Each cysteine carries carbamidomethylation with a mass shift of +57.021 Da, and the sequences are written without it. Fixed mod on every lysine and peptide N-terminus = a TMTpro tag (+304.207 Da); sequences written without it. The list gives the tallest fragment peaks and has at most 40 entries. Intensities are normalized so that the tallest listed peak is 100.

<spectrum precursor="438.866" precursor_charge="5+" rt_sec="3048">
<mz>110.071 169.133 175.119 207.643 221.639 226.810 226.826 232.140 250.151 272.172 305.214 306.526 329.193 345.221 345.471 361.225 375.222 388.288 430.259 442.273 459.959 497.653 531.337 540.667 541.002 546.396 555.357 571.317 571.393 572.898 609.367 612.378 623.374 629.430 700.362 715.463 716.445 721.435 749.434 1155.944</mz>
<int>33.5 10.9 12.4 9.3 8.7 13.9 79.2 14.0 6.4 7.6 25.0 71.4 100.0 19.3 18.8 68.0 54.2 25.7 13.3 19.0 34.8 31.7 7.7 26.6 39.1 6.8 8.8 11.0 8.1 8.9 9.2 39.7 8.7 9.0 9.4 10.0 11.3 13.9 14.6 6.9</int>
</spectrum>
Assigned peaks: immonium H (110.071); y1 (175.119); b1^2+ (221.639); y2 (232.140); tag ion (305.214); y3 (329.193); b4^2+ (375.222); b1 (442.273); b7^3+ (459.959); b8^3+ (497.653); b9^3+ (540.667); b9^3+ isotope (541.002); int KL (546.396); b2 (555.357); y5 (571.317); b3 (612.378); y8^2+ (623.374); int PVK (629.430); y6 (700.362); y10^2+ (721.435); b4 (749.434)
Candidates, best first: {"HLGHPVKLEIEPGR": "99%"}
Elemental formula: C87[13C]14H166N24[15N]4O25
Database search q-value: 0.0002

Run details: Enzyme used for proteolysis: trypsin. Instrument = Orbitrap Fusion Lumos.